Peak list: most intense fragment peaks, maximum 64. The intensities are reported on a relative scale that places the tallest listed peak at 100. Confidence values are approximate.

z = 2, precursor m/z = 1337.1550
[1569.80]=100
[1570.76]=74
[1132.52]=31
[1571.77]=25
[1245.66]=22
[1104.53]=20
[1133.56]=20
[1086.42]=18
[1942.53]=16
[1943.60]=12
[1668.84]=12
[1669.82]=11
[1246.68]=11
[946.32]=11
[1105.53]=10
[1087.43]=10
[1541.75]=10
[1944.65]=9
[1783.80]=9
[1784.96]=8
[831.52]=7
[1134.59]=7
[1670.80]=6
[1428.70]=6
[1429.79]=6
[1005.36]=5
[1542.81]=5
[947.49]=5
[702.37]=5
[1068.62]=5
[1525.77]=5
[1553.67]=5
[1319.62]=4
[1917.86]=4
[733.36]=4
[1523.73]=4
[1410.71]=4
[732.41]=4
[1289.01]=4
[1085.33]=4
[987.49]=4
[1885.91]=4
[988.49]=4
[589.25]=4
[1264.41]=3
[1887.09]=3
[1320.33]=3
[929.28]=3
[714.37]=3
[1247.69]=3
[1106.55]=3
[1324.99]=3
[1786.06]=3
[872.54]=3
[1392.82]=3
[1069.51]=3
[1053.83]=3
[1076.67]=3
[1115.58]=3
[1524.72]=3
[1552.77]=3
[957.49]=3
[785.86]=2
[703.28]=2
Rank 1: FLEDQVGTDVPQVIWDELNAQEK [almost certain, 99%]
Modifications: none
Intensity explained: 72%
Neutral mass: 2672.295 Da
Order taken from the database: F1-V6, G7-T8, P11-V13, N19-K23
Ion assignments: y5 = 589.25 | y6 = 702.37 | y6 isotope = 703.28 | b6-H2O = 714.37 | b6 = 732.41 | y7 = 831.52 | b8-H2O = 872.54 | y8 = 946.32 | y8 isotope = 947.49 | b9-H2O = 987.49 | b9 = 1005.36 | b10-H2O = 1086.42 | b10 = 1104.53 | b10 isotope = 1105.53 | y9-NH3 = 1115.58 | y9 = 1132.52 | y9 isotope = 1133.56 | y10 = 1245.66 | y10 isotope = 1246.68 | b13-H2O = 1410.71 | b13 = 1428.70 | b13 isotope = 1429.79 | b14-H2O = 1523.73 | b14 = 1541.75 | b14 isotope = 1542.81 | y13-NH3 = 1552.77 | y13 = 1569.80 | y13 isotope = 1570.76 | y14 = 1668.84 | y14 isotope = 1669.82 | y15 = 1783.80 | y15 isotope = 1784.96

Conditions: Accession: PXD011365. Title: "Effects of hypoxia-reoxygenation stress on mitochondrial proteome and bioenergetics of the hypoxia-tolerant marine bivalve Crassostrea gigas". Sampled organism(s): Magallana gigas. The sample: material: gill mitochondria; extract: phosphoprotein-enriched mitochondrial proteins. Digestion: trypsin. Low-resolution MS/MS; allow 0.5 m/z on fragment masses.